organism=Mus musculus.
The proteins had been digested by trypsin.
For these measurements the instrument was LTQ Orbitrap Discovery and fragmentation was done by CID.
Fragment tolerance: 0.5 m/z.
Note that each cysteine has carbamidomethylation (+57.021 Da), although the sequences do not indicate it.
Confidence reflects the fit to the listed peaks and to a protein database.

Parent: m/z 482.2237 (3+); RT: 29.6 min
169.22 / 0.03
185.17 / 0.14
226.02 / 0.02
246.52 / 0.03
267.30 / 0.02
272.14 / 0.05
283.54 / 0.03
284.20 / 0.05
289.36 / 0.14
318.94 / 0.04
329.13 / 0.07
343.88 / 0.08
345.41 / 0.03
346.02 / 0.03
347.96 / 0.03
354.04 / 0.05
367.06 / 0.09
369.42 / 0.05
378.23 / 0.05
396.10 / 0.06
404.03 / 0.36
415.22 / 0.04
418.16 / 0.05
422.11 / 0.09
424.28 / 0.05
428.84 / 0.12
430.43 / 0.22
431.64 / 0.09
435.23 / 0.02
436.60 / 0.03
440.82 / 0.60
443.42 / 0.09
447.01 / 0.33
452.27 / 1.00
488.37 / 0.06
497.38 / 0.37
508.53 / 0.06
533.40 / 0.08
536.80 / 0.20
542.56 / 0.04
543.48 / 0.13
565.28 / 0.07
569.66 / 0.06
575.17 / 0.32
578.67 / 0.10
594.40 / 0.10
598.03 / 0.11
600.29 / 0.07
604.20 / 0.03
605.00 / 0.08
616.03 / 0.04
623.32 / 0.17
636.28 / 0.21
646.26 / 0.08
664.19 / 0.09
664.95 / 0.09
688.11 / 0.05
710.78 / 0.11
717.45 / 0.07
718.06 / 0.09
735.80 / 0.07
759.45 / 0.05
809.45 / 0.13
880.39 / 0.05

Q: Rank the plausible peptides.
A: TREGDSM[Dioxidation]ALYNR (0.90)

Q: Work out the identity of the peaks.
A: 289.36 y2+, 440.82 b8++, 452.27 y3+, 497.38 b9++, 565.28 y4+, 578.67 b10++, 594.40 y10++, 646.26 b6+, 809.45 b7+, 880.39 b8+

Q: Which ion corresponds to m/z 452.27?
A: m/z 452.27 corresponds to y3+, i.e. the last 3 residues (YNR), charge 1+.

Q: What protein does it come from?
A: Ryanodine receptor 2 (Ryr2, E9Q401), residues 2791 to 2802.

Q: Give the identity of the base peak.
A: At m/z 452.27: y3+, corresponding to the last 3 residues (YNR), charge 1+.

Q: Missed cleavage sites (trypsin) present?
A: Missed sites: 1, after R2.